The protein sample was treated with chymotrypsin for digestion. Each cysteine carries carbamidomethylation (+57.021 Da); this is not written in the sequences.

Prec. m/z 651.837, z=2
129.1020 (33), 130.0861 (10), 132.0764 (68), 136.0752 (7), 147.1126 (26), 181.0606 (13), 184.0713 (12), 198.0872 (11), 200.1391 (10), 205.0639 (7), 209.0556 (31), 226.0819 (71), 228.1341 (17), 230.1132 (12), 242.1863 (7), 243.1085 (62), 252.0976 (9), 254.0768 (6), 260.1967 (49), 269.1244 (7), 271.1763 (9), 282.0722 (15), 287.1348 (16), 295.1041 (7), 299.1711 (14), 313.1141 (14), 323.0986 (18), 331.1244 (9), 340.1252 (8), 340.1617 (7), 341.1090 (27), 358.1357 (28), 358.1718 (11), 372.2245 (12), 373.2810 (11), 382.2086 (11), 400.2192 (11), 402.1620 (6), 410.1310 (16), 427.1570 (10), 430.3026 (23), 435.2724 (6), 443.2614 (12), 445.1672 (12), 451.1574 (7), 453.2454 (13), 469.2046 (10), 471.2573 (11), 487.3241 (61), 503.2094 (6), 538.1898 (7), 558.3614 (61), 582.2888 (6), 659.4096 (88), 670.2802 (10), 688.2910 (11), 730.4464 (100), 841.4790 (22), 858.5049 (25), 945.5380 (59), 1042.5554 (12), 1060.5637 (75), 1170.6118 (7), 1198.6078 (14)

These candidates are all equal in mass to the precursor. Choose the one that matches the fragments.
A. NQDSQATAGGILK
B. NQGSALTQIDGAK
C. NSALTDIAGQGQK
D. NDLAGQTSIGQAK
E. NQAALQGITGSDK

A
Matched b and y ions per candidate: 14 for A, 3 for B, 1 for C, 1 for D and 3 for E.

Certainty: near certain
Assignments: 129.10: y1-H2O+; 130.09: y1-NH3+; 147.11: y1+; 226.08: b2-NH3+; 228.13: GGI internal; 230.11: TAG internal; 242.19: y2-H2O+; 243.11: b2+; 260.20: y2+; 269.12: SQA-H2O internal; 287.13: SQA internal; 299.17: AGGI internal; 313.11: QDS-H2O internal; 331.12: QDS internal; 340.13: b3-H2O+; 341.11: b3-NH3+; 358.14: b3+; 373.28: y3+; 402.16: DSQA internal; 427.16: b4-H2O+; 430.30: y4+; 445.17: b4+; 487.32: y5+; 558.36: y6+; 659.41: y7+; 730.45: y8+; 841.48: y9-NH3+; 858.50: y9+; 945.54: y10+; 1042.56: y11-H2O+; 1060.56: y11+; 1170.61: y12-H2O+